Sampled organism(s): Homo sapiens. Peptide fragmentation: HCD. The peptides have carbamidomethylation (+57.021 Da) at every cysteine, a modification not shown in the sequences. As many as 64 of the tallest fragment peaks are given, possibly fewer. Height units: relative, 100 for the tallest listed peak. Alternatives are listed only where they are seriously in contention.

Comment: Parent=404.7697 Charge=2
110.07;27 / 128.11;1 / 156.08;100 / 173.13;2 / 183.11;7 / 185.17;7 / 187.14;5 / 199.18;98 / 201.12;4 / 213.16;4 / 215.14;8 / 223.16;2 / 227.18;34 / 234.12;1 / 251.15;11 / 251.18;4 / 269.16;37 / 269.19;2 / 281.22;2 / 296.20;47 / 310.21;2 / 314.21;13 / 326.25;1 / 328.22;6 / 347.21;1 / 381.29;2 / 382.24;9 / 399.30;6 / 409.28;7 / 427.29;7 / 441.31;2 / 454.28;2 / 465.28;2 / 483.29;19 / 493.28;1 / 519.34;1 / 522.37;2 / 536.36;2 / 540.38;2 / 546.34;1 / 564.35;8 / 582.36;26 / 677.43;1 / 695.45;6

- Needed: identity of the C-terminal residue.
  Histidine, i.e. H.

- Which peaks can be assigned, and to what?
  {"156.08": "y1", "199.18": "a2", "296.20": "int(LVT-H2O)", "269.16": "y2", "227.18": "b2", "110.07": "immonium H", "582.36": "y5", "483.29": "y4", "314.21": "int(LVT)", "251.15": "y2-H2O", "382.24": "y3", "215.14": "int(TL)", "564.35": "y5-H2O", "183.11": "int(VT-H2O)", "185.17": "int(LV-CO)", "427.29": "b4", "409.28": "b4-H2O", "695.45": "y6", "399.30": "a4", "328.22": "int(TLL)", "187.14": "int(TL-CO)", "201.12": "int(VT)", "213.16": "int(LV)", "465.28": "y4-H2O", "173.13": "int(VT-CO)", "540.38": "b5", "310.21": "int(TLL-H2O)", "522.37": "b5-H2O", "677.43": "y6-H2O", "326.25": "b3"}

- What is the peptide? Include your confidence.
  ILVTLLH
Confidence in the match: very strong

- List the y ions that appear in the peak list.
  y1, y2, y3, y4, y5 and y6.

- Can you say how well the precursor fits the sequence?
  The calculated m/z comes out at 404.7682, for an error of +3.7 ppm.

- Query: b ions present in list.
  b2, b3, b4 and b5.